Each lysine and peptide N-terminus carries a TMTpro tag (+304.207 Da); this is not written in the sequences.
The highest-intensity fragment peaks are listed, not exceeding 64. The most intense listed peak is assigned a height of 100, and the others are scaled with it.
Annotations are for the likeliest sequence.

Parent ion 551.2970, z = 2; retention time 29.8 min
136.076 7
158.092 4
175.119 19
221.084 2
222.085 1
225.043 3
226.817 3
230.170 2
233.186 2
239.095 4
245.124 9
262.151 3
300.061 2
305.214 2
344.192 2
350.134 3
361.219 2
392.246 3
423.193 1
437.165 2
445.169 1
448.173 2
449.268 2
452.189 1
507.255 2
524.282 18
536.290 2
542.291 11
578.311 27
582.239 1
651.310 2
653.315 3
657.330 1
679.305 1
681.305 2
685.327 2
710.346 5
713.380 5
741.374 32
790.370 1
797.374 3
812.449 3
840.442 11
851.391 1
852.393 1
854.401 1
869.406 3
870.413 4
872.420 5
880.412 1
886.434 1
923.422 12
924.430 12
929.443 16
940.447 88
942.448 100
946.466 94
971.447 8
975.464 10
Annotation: 175.119 is y1 +R, 262.151 is y2 +S, 361.219 is y3 +V, 524.282 is y4 +Y, 710.346 is y6 +GE, 392.246 is b1 +S, 449.268 is b2 +G, 578.311 is b3 +E, 741.374 is b4 +Y, 840.442 is b5 +V, 158.092 is y1-NH3, 245.124 is y2-NH3, 344.192 is y3-NH3, 507.255 is y4-NH3, 713.380 is a4, 812.449 is a5, 542.291 is prec-H2O²⁺, 350.134 is GEY internal, 136.076 is immonium Y, 305.214 is whole tag
Peptide call: SGEYVSR (prob. 0.99)
Modifications: only the fixed ones
Formula: C41[13C]7H77N11[15N]2O16
Error: +0.7 ppm
Share of listed intensity explained: 30%
Bonds covered: 6 of 6
Measured neutral mass: 1100.579 Da

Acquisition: Cleavage enzyme: trypsin. The instrument used was Orbitrap Fusion Lumos.